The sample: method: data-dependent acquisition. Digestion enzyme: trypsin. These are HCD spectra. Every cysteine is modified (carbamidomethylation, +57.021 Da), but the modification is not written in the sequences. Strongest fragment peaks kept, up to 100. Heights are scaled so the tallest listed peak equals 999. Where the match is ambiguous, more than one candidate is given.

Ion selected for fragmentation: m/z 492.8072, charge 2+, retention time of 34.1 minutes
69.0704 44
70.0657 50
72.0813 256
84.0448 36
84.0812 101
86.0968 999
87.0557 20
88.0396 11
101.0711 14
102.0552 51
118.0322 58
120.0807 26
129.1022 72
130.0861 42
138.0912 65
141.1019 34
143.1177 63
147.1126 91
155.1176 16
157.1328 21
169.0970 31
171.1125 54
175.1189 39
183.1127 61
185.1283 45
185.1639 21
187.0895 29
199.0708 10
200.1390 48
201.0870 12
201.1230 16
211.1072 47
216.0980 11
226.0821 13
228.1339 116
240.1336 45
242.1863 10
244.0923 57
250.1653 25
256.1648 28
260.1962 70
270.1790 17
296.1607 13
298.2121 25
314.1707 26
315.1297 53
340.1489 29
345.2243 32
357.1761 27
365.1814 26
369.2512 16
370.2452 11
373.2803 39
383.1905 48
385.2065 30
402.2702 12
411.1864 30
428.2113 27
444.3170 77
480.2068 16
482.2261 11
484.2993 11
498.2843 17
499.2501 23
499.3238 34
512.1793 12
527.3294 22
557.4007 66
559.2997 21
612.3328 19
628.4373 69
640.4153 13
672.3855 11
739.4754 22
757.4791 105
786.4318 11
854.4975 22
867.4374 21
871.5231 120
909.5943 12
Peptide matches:
- INEAIALLK (prob. 0.99)
Formula: C45H81N11O13 | Mass error: -1.7 ppm | Intensity explained: 67% | Bonds covered: 8 of 8 | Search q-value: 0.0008 | Termini: one end was not made by the enzyme | Residues whose order the peaks leave open: none
Peak labels: 84.0448 E-H2O immonium, 84.0812 K-NH3 immonium, 86.0968 L/I immonium, 87.0557 N immonium, 102.0552 E immonium, 129.1022 y1-H2O, 130.0861 y1-NH3, 147.1126 y1, 157.1328 internal-AI-CO, 185.1283 internal-AI, 200.1390 a2, 201.0870 internal-EA, 211.1072 b2-NH3, 216.0980 internal-NE-CO, 226.0821 internal-NE-H2O, 228.1339 b2, 242.1863 y2-H2O, 244.0923 internal-NE, 256.1648 internal-AIA, 260.1962 y2, 296.1607 internal-EAI-H2O, 298.2121 internal-IAL, 314.1707 internal-EAI, 315.1297 internal-NEA, 340.1489 b3-NH3, 357.1761 b3, 369.2512 internal-AIAL, 373.2803 y3, 385.2065 internal-EAIA, 411.1864 b4-NH3, 428.2113 b4, 444.3170 y4, 557.4007 y5, 612.3328 b6, 628.4373 y6, 739.4754 y7-H2O, 757.4791 y7, 854.4975 y8-NH3, 871.5231 y8